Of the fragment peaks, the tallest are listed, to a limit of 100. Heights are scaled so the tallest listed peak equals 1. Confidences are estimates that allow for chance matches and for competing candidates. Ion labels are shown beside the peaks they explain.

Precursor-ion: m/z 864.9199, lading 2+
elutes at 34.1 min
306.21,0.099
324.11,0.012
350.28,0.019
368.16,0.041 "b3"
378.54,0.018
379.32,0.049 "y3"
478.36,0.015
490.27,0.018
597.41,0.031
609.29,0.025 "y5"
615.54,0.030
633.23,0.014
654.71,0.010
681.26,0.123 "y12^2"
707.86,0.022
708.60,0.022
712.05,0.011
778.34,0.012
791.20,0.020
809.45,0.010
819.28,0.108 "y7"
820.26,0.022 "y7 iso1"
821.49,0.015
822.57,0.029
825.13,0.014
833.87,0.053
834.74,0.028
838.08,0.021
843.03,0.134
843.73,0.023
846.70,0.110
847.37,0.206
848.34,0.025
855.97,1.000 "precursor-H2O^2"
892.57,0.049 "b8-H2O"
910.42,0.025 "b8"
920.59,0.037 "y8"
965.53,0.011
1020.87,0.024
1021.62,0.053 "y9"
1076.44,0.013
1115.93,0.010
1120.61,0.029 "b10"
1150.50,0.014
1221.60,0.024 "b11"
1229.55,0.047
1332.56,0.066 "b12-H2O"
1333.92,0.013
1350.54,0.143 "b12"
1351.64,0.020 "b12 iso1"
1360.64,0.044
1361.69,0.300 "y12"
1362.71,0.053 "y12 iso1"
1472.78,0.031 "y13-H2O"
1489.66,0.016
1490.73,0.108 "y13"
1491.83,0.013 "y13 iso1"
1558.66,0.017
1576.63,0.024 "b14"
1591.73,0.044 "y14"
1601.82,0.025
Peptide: HTEPNETTPLTEPEK[Label:13C(6)] [99%]
PTMs: a heavy SILAC label on K15 | Molecular formula: C67[13C]6H115N19O29 | Error: -3.3 ppm | Share of listed intensity explained: 66% | Bonds covered: 10 of 14 | From protein: Isoform 2 of Neural cell adhesion molecule 1 (Ncam1, P13595-2) | Position in protein: 796-810 | Organism: Mus musculus | Neutral mass: 1727.825 Da | Order taken from the database: P4-E6, P9-L10, P13-E14

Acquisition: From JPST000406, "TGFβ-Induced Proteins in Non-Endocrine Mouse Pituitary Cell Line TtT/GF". Taxonomy: Mus musculus. Sample conditions: strain: TtT/GF; material: cultured cells; silac mix: vehicle (light) and TGFβ (heavy); fraction: fraction 4. For digestion, trypsin was used. The data come from LTQ Orbitrap. Low-resolution MS/MS; allow 0.5 m/z on fragment masses.